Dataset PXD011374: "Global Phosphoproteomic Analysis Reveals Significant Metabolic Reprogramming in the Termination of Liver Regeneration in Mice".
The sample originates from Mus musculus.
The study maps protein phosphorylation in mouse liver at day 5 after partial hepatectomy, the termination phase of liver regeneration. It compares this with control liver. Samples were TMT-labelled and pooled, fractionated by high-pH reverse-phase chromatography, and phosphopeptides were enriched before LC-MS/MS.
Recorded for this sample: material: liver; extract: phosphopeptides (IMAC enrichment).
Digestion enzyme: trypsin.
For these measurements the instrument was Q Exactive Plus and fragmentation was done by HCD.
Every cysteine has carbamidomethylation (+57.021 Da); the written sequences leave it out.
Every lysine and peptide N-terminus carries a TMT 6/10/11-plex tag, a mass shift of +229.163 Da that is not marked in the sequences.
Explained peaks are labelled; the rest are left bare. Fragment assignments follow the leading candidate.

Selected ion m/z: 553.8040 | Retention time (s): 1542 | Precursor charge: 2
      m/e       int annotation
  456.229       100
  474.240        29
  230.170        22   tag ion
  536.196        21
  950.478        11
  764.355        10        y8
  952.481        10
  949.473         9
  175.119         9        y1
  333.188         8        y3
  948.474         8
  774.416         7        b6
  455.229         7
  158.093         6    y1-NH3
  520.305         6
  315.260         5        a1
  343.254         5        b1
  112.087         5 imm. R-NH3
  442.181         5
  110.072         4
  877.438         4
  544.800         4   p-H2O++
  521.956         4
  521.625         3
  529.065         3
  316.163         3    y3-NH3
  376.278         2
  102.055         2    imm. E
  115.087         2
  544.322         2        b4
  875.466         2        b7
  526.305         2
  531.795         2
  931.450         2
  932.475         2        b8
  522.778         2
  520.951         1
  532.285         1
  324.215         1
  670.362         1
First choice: IGGSTETGR (99%)
Precursor error: +0.4 ppm
Backbone bonds with an ion: 5 of 8
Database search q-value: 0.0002
Protein's organism: Mus musculus